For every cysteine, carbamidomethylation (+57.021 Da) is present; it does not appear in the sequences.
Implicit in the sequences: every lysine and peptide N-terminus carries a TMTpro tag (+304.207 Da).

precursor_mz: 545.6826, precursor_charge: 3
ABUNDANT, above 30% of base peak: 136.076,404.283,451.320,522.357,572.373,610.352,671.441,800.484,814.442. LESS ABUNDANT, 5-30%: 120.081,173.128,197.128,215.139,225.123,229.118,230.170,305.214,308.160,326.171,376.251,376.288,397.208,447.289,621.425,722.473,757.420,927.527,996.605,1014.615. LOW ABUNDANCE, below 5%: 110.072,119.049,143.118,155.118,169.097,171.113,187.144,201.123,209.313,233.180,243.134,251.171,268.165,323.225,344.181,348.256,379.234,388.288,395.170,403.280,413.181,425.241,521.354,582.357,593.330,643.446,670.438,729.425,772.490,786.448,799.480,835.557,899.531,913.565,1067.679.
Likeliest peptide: VPAVELTVAK
Assignment confidence: confident
PTMs: only the fixed ones
Elemental formula: C63[13C]14H133N13[15N]4O20
Precursor error: -0.3 ppm
Explained intensity: 67%
Backbone bonds with an ion: 8 of 9
Precursor neutral mass: 1634.026 Da
Residues the ladder does not order: P2-A3
Fragment assignments:
* 451.320 = y1
* 522.357 = y2
* 621.425 = y3
* 722.473 = y4
* 835.557 = y5
* 404.283 = b1
* 572.373 = b3
* 671.441 = b4
* 800.484 = b5
* 913.565 = b6
* 1014.615 = b7
* 996.605 = b7-H2O
* 376.288 = a1
* 643.446 = a4
* 772.490 = a5
* 143.118 = internal AV-CO
* 169.097 = internal PA
* 171.113 = internal AV
* 173.128 = internal TV-CO
* 187.144 = internal LT-CO
* 197.128 = internal LT-H2O
* 201.123 = internal TV
* 215.139 = internal LT
* 225.123 = internal EL-H2O
* 229.118 = internal VE
* 243.134 = internal EL
* 268.165 = internal PAV
* 326.171 = internal ELT-H2O
* 344.181 = internal ELT
* 397.208 = internal PAVE
* 305.214 = whole tag

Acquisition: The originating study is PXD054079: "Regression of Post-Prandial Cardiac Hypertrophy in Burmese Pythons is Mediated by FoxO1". The sample was obtained from Python bivittatus. Experimental condition: material: heart ventricle tissue; mixed: pooled feeding timepoints (TMT multiplex). Cleaved with trypsin. Instrument of acquisition: Q Exactive HF-X. Fragments with a clear isotope pattern were recalculated as singly charged ions.